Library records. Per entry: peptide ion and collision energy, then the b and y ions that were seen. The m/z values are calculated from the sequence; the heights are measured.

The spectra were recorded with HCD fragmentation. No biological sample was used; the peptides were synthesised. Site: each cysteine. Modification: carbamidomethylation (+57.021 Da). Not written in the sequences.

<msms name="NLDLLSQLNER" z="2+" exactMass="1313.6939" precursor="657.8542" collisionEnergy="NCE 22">
<productMz>175.119 228.134 304.162 343.161 418.204 456.245 531.289 544.291 569.329 600.833 656.361 659.347 746.379 784.420 859.463 897.504 972.547 1011.547 1087.574 1140.589</productMz>
<height>4 48 5 34 17 43 15 3 34 5 6 19 100 5 57 7 25 2 64 2</height>
<assignment>"y1" "b2" "y2" "b3" "y3" "b4" "y4" "y9++" "b5" "y10++" "b6" "y5" "y6" "b7" "y7" "b8" "y8" "b9" "y9" "b10"</assignment>
</msms>

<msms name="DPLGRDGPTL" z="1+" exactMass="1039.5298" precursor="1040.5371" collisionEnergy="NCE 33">
<productMz>330.202 539.294 654.321 715.373 828.457 925.510</productMz>
<height>2 6 4 1 1 100</height>
<assignment>"y3" "b5" "b6" "y7" "y8" "y9"</assignment>
</msms>

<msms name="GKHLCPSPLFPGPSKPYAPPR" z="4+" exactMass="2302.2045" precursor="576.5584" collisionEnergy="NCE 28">
<productMz>350.692 369.224 389.549 390.695 436.267 438.572 439.221 440.262 495.763 506.782 508.617 535.293 569.297 583.819 596.297 603.325 657.354 700.378 713.896 762.422 780.382 828.473 990.519 1069.579 1137.587 1166.632</productMz>
<height>3 4 31 7 2 5 10 1 14 11 2 16 15 100 4 2 20 21 2 9 5 1 10 1 7 2</height>
<assignment>"y6++" "y3" "y11+++" "b7++" "b4" "y12+++" "b8++" "y4" "b9++" "y9++" "y14+++" "y10++" "b10++" "y11++" "b5" "y5" "y12++" "y6" "y13++" "y14++" "b7" "y7" "b9" "y10" "b10" "y11"</assignment>
</msms>

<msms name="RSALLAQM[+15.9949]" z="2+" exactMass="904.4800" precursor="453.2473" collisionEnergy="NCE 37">
<productMz>166.053 244.140 294.112 306.695 315.178 365.149 428.262 541.346 612.383 740.441</productMz>
<height>88 2 6 1 9 2 64 100 69 23</height>
<assignment>"y1" "b2" "y2" "b6++" "b3" "y3" "b4" "b5" "b6" "b7"</assignment>
</msms>

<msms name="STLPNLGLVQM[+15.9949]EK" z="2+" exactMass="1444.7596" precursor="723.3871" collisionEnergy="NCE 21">
<productMz>189.087 302.171 423.191 513.267 551.249 572.805 626.351 629.347 650.318 763.402 796.456 820.423 895.525 933.507 1047.550 1144.603</productMz>
<height>2 2 2 1 5 100 8 19 5 2 2 17 2 2 2 25</height>
<assignment>"b2" "b3" "y3" "b5" "y4" "y10++" "b6" "y11++" "y5" "y6" "b8" "y7" "b9" "y8" "y9" "y10"</assignment>
</msms>

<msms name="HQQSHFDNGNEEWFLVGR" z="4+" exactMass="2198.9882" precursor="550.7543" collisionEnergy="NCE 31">
<productMz>175.119 222.650 232.140 266.125 296.184 331.209 389.224 394.183 432.178 440.688 444.293 481.215 497.710 526.221 537.219 583.242 591.361 618.274 647.763 712.285 765.343 777.441 805.324 878.859 880.370 906.483 994.413 1051.434 1165.477 1423.562</productMz>
<height>11 3 19 9 7 55 2 2 1 6 89 3 13 21 5 45 98 7 63 100 6 46 17 5 5 5 3 3 2 3</height>
<assignment>"y1" "y4++" "y2" "b2" "y5++" "y3" "y6++" "b3" "b11+++" "b7++" "y4" "b4" "b8++" "b9++" "b13+++" "b10++" "y5" "b5" "b11++" "b12++" "b6" "y6" "b13++" "b14++" "b7" "y7" "b8" "b9" "b10" "b12"</assignment>
</msms>

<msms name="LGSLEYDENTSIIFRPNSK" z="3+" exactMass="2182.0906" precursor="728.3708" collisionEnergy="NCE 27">
<productMz>171.113 234.145 258.145 371.229 431.251 445.241 487.793 500.271 531.309 581.833 601.342 638.854 663.335 703.375 748.410 760.889 778.362 842.420 861.494 906.942 963.484 974.578 1007.000 1035.510 1061.610 1162.658 1276.701</productMz>
<height>13 1 22 4 2 6 1 7 2 3 6 7 2 16 12 39 2 100 15 84 20 6 19 37 6 2 2</height>
<assignment>"b2" "y2" "b3" "b4" "y7++" "y4" "y8++" "b5" "y9++" "y10++" "y5" "y11++" "b6" "y12++" "y6" "y13++" "b7" "y14++" "y7" "y15++" "y16++" "y8" "y17++" "y18++" "y9" "y10" "y11"</assignment>
</msms>

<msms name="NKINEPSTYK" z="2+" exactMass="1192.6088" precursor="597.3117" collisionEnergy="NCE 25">
<productMz>147.113 243.145 310.176 356.229 411.224 470.272 498.256 540.290 595.309 599.315 724.351 783.400 838.394 884.447 951.478 1047.510</productMz>
<height>10 61 7 54 3 7 2 28 50 21 10 1 86 4 100 7</height>
<assignment>"y1" "b2" "y2" "b3" "y3" "b4" "y4" "y9++" "y5" "b5" "y6" "b7" "y7" "b8" "y8" "b9"</assignment>
</msms>

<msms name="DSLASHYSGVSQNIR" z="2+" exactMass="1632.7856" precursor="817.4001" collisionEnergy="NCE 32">
<productMz>175.119 203.066 288.203 316.150 387.187 402.246 474.219 530.305 580.794 611.278 617.337 624.310 659.829 759.887 773.426 860.458 918.395 1017.464 1023.522 1160.581 1247.613 1318.650</productMz>
<height>12 6 2 18 10 4 4 4 41 20 20 20 14 12 31 92 4 4 100 35 39 12</height>
<assignment>"y1" "b2" "y2" "b3" "b4" "y3" "b5" "y4" "y10++" "b6" "y5" "y11++" "y12++" "y14++" "y7" "y8" "b9" "b10" "y9" "y10" "y11" "y12"</assignment>
</msms>

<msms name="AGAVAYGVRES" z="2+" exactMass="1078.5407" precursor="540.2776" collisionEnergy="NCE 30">
<productMz>106.050 129.066 200.103 299.171 355.677 370.208 391.194 490.262 533.272 547.283 710.347 781.384 880.452 951.489 1008.511</productMz>
<height>2 8 43 21 3 11 9 5 4 50 71 100 15 3 2</height>
<assignment>"y1" "b2" "b3" "b4" "y6++" "b5" "y3" "y4" "b6" "y5" "y6" "y7" "y8" "y9" "y10"</assignment>
</msms>

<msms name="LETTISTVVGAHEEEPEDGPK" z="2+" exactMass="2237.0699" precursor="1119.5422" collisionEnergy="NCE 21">
<productMz>243.134 301.187 416.214 558.313 642.309 771.352 797.373 840.889 845.461 900.395 944.530 947.955 998.479 1029.437 1072.589 1166.496 1209.647 1237.533 1294.555 1338.690 1393.623 1467.733 1492.691 1596.775 1680.771 1937.897</productMz>
<height>4 100 8 10 46 15 4 18 5 9 9 7 26 17 4 33 12 17 54 6 47 7 8 24 20 46</height>
<assignment>"b2" "y3" "y4" "b5" "y6" "y7" "y15++" "y16++" "b8" "y8" "b9" "y18++" "y19++" "y9" "b11" "y10" "b12" "y11" "y12" "b13" "y13" "b14" "y14" "b15" "y16" "b18"</assignment>
</msms>